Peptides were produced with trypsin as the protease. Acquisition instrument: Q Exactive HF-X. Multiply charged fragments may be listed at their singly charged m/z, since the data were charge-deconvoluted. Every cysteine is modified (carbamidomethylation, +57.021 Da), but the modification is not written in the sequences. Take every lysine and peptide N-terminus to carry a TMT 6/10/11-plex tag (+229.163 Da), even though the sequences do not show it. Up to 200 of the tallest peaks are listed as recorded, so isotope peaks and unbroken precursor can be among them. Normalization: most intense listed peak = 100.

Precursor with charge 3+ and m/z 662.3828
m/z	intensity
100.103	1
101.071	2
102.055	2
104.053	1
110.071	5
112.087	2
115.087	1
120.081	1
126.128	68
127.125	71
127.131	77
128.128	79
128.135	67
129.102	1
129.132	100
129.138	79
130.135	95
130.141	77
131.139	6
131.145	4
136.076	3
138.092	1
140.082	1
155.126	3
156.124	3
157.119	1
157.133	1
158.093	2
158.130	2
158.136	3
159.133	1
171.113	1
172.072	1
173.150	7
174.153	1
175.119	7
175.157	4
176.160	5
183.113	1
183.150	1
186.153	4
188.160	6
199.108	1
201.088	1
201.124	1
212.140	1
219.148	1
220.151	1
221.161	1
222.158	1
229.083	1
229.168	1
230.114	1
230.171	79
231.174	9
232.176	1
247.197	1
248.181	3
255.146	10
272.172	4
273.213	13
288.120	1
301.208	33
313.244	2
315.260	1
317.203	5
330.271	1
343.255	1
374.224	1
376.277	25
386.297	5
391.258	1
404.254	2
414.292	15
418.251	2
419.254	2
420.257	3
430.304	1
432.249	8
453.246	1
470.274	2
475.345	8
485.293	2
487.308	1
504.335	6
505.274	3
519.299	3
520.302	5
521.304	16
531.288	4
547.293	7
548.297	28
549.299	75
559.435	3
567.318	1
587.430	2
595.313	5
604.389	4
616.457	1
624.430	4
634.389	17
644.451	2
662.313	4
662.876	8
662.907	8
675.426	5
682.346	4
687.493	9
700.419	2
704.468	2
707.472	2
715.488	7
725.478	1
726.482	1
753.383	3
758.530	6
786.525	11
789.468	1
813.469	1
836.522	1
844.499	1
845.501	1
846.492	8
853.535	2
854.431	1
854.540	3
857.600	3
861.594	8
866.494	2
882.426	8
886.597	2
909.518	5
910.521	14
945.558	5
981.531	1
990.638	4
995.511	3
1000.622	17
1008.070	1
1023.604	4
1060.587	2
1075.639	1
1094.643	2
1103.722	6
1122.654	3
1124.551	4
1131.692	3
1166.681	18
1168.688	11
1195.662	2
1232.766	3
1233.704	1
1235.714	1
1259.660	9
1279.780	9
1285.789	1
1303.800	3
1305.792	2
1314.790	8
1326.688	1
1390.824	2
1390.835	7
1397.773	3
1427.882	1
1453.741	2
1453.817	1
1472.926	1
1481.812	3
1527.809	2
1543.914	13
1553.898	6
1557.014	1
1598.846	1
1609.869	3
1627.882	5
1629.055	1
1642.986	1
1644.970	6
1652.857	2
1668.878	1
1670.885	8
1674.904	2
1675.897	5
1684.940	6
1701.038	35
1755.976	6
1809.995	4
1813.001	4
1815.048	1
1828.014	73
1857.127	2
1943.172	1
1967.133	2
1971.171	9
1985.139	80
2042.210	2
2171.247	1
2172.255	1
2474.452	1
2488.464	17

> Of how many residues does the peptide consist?
11 amino acid residues.

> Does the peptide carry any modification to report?
No.

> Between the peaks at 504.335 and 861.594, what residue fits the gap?
The two peaks differ by 357.259; this matches lysine (K) with a TMT 6/10/11-plex tag, residue mass 357.258.

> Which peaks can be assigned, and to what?
Imm-Q (101.071) | Imm-E (102.055) | Imm-M (104.053) | reporter (126.128) | reporter (127.125) | reporter (127.131) | reporter (128.128) | reporter (128.135) | reporter (129.132) | reporter (129.138) | reporter (130.135) | reporter (130.141) | reporter (131.139) | reporter (131.145) | Imm-Y (136.076) | cleaved tag (230.171) | cleaved tag isotope (231.174) | cleaved tag 2nd isotope (232.176) | a1 (273.213) | b1 (301.208) | y1 (376.277) | a2 (404.254) | b2 (432.249) | y2-NH3 (487.308) | y2 (504.335) | a3 (567.318) | b3 (595.313) | b4 (682.346) | b5 (753.383) | a6 (854.431) | y3 (861.594) | b6 (882.426) | y4 (990.638) | b7 (995.511) | y5 (1103.722) | b8 (1124.551) | y6 (1232.766) | y7-H2O (1285.789) | y7 (1303.800) | y8 (1390.835) | a9 (1453.817) | b9 (1481.812) | y9 (1553.898) | b10 (1609.869) | y10 (1684.940) | p (1985.139)

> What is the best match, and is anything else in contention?
- AMYSAELEKQK: high

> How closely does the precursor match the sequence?
The m/z calculates to 662.3830, so the error is -0.3 ppm.

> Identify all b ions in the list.
b1, b2, b3, b4, b5, b6, b7, b8, b9 and b10.

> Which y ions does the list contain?
y1, y2, y3, y4, y5, y6, y7, y8, y9 and y10.